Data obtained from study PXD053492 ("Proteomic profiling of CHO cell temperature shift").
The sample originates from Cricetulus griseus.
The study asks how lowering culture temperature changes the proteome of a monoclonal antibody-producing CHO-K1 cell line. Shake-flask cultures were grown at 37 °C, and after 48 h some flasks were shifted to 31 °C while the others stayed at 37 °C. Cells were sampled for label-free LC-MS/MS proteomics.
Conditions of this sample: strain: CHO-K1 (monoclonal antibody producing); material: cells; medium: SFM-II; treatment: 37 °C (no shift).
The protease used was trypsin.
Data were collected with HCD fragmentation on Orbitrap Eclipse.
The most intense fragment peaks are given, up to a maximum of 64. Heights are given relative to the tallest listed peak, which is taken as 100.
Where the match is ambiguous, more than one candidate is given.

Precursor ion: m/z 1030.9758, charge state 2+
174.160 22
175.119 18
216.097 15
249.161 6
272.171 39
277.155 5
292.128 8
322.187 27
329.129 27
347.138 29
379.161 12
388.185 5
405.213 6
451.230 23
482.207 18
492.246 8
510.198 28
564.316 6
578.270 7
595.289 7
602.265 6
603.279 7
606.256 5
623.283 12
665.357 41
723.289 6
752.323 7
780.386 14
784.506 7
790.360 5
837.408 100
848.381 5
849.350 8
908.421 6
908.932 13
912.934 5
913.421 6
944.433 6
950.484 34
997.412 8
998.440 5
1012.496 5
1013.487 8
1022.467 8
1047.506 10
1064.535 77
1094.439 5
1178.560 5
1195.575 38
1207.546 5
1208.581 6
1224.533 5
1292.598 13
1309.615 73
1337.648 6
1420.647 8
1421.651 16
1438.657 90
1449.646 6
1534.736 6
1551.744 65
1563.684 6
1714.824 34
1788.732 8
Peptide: MSQYLENMNIGDTIEFR [99%]
Modifications: none
Formula: C88H137N23O30S2
Explained intensity: 81%
Bond coverage: 14 of 16
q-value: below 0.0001
Residues the ladder does not order: M1-Q3
Fragment assignments:
174.160 22 ?
175.119 18 y1
216.097 15 internal SQ
249.161 6 internal YL-CO
272.171 39 ?
277.155 5 internal YL
292.128 8 internal QY
322.187 27 y2
329.129 27 b3-H2O
347.138 29 b3
379.161 12 internal SQY
388.185 5 ?
405.213 6 internal QYL
451.230 23 y3
482.207 18 a4
492.246 8 internal SQYL
510.198 28 b4
564.316 6 y4
578.270 7 ?
595.289 7 a5
602.265 6 ?
603.279 7 ?
606.256 5 b5-NH3
623.283 12 b5
665.357 41 y5
723.289 6 ?
752.323 7 b6
780.386 14 y6
784.506 7 ?
790.360 5 ?
837.408 100 y7
848.381 5 ?
849.350 8 b7-NH3
908.421 6 ?
908.932 13 ?
912.934 5 y15-H2O 2+
913.421 6 y15-NH3 2+
944.433 6 ?
950.484 34 y8
997.412 8 b8
998.440 5 ?
1012.496 5 ?
1013.487 8 ?
1022.467 8 precursor-NH3 2+
1047.506 10 y9-NH3
1064.535 77 y9
1094.439 5 b9-NH3
1178.560 5 y10-NH3
1195.575 38 y10
1207.546 5 ?
1208.581 6 ?
1224.533 5 b10
1292.598 13 y11-NH3
1309.615 73 y11
1337.648 6 ?
1420.647 8 y12-H2O
1421.651 16 ?
1438.657 90 y12
1449.646 6 ?
1534.736 6 ?
1551.744 65 y13
1563.684 6 ?
1714.824 34 y14
1788.732 8 ?